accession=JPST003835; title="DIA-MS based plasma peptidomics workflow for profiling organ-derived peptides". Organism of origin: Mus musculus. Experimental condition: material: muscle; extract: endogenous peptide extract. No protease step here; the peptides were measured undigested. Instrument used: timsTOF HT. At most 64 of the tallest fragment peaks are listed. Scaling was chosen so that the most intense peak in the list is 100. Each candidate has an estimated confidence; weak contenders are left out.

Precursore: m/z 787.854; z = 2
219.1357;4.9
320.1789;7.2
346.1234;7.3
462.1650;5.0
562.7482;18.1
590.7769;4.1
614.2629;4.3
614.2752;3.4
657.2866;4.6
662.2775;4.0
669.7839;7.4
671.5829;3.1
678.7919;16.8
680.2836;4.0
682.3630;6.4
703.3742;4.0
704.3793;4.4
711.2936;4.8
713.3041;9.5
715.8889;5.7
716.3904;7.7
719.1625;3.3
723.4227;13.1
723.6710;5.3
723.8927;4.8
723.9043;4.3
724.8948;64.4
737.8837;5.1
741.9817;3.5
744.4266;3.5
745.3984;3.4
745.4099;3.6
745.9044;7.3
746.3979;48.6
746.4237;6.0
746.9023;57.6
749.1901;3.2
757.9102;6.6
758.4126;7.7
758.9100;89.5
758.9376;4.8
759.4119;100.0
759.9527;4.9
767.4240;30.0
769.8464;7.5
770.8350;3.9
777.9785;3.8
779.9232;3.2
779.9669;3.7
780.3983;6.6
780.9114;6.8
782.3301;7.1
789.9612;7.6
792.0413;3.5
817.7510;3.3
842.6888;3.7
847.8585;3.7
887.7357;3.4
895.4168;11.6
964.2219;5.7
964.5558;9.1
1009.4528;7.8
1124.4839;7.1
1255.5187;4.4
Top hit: SEELDHALNDMTSI 99%
Mods: none | Chemical formula: C64H103N17O27S | Theoretical neutral mass: 1573.6930 Da | Share of listed intensity explained: 17% | Bonds covered: 8 of 13 | Source protein: Tropomyosin alpha-1 chain (Tpm1, P58771) | Location: 271-284 | Observed mass: 1573.693 Da | Order not fixed by the main ion series: S1-E3, L4-H6, S13-I14
Marked peaks: 219.1357 -> y2, 320.1789 -> y3, 346.1234 -> b3, 562.7482 -> b10++, 662.2775 -> y6-H2O, 669.7839 -> b12-H2O++, 678.7919 -> b12++, 680.2836 -> y6, 711.2936 -> b6, 713.3041 -> b13-H2O++, 782.3301 -> b7, 895.4168 -> b8, 1009.4528 -> b9, 1124.4839 -> b10, 1255.5187 -> b11